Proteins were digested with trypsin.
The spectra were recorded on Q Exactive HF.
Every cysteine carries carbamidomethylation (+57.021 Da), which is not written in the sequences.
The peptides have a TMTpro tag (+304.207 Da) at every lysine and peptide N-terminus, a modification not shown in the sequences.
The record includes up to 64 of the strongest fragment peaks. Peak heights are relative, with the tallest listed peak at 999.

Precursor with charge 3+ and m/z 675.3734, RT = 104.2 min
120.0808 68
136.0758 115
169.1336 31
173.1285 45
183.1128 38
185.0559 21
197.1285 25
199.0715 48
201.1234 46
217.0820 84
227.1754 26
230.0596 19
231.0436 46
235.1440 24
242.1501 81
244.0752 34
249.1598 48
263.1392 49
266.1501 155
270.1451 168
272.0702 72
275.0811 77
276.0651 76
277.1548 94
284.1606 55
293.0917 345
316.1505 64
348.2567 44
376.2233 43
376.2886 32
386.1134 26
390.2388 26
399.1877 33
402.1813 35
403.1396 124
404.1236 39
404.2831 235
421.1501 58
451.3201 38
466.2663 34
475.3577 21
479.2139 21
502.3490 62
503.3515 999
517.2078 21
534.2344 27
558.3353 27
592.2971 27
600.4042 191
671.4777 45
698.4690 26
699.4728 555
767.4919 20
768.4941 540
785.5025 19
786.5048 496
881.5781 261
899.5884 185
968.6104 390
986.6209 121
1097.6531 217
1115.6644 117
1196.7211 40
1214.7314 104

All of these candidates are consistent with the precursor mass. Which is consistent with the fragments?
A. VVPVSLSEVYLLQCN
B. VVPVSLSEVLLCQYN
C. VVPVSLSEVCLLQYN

It's A: VVPVSLSEVYLLQCN. For the b and y ions, the match counts are 12 for A, 9 for B and 9 for C.

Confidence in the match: 99%
Peak labels:
293.0917,y2 +CN
421.1501,y3 +Q
534.2344,y4 +L
404.2831,b1 +V
503.3515,b2 +V
600.4042,b3 +P
699.4728,b4 +V
786.5048,b5 +S
899.5884,b6 +L
986.6209,b7 +S
1115.6644,b8 +E
1214.7314,b9 +V
275.0811,y2-H2O
276.0651,y2-NH3
403.1396,y3-H2O
404.1236,y3-NH3
517.2078,y4-NH3
768.4941,b5-H2O
881.5781,b6-H2O
968.6104,b7-H2O
1097.6531,b8-H2O
1196.7211,b9-H2O
376.2886,a1
475.3577,a2
671.4777,a4
169.1336,int VP-CO
173.1285,int SL-CO
183.1128,int SL-H2O
197.1285,int VP
199.0715,int SE-H2O
201.1234,int SL
217.0820,int SE
227.1754,int LL
235.1440,int VY-CO
242.1501,int LQ
249.1598,int YL-CO
263.1392,int VY
266.1501,int PVS-H2O
277.1548,int YL
284.1606,int PVS
316.1505,int SEV
376.2233,int VYL
390.2388,int YLL
402.1813,int LQC
479.2139,int SEVY
136.0758,imm Y